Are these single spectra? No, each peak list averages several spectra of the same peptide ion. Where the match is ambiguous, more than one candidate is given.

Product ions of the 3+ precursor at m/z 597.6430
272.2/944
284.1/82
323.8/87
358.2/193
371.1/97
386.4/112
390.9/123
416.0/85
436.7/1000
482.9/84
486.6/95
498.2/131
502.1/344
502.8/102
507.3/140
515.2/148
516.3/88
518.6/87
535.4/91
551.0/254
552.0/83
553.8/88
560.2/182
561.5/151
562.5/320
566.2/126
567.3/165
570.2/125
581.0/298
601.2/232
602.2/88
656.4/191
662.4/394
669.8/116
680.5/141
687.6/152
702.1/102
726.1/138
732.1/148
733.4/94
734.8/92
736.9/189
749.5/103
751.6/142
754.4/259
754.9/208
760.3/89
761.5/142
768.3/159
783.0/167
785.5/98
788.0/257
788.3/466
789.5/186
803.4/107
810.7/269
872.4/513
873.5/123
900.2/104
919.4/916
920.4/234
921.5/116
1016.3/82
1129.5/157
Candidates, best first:
1. GILFEDIMPIFQDPR (confidence 0.99)
Formula: C83H127N19O23S; Explained intensity: 47%; Bonds covered: 7 of 14; Source protein: Adenine phosphoribosyltransferase (apt1, O42842)
Annotated peaks: 272.2 (y2) | 284.1 (b3) | 436.7 (y7++) | 498.2 (y4-NH3) | 502.1 (y8++) | 515.2 (y4) | 560.2 (b5) | 662.4 (y5) | 754.4 (y12++) | 760.3 (b13++) | 788.3 (b7) | 872.4 (y7) | 873.5 (y7 iso1) | 919.4 (b8) | 920.4 (b8 iso1) | 1129.5 (b10)

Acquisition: Sample from Schizosaccharomyces pombe. Tandem mass spectra were obtained by CID. Fragment m/z values are accurate only to about 0.5.